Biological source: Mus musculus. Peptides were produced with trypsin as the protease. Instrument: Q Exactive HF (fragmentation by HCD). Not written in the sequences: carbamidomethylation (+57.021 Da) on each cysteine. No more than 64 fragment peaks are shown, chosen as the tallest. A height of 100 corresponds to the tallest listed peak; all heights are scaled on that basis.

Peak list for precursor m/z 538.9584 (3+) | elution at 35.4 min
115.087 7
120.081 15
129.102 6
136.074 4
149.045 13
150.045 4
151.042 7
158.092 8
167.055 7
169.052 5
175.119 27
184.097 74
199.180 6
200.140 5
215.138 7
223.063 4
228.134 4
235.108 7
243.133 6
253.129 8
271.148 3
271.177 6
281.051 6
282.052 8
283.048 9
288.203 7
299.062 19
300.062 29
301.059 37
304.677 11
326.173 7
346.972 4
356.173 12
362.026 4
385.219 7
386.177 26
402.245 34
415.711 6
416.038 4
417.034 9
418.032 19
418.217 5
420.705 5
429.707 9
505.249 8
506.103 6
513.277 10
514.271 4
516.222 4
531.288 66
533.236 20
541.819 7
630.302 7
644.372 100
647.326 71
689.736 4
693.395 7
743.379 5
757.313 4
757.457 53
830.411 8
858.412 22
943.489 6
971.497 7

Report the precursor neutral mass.
First m/z − 1.00728, then × 3: 1613.853 Da.

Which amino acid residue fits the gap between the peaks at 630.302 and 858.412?
That is a gap of 228.110, so it matches lysine (K) with succinylation (residue mass 228.111).

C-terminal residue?
Arginine, written R.

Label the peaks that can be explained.
120.081: immonium F
158.092: y1-NH3
175.119: y1
200.140: int. NL-CO
215.138: int. LE-CO
228.134: int. NL
243.133: int. LE
271.177: y2-NH3
288.203: y2
326.173: int. PK[Succinyl]
385.219: y3-NH3
386.177: b3
402.245: y3
418.217: int. NRF
420.705: b6-H2O(2+)
429.707: b6(2+)
505.249: a4
513.277: y4-H2O
514.271: y4-NH3
516.222: b4-NH3
531.288: y4
533.236: b4
541.819: y8(2+)
630.302: b5
644.372: y5
693.395: y10(2+)
757.457: y6
830.411: a6
858.412: b6
971.497: b7

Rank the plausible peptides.
DNRFPK[Succinyl]ILENLR
Estimated confidence: 99%
Other candidates: none close

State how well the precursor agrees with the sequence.
The m/z calculates to 538.9581, so the error is +0.5 ppm.

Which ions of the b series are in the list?
b3, b4, b5, b6 and b7.

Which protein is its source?
Creatine kinase U-type, mitochondrial (Ckmt1, P30275), residues 339 to 350.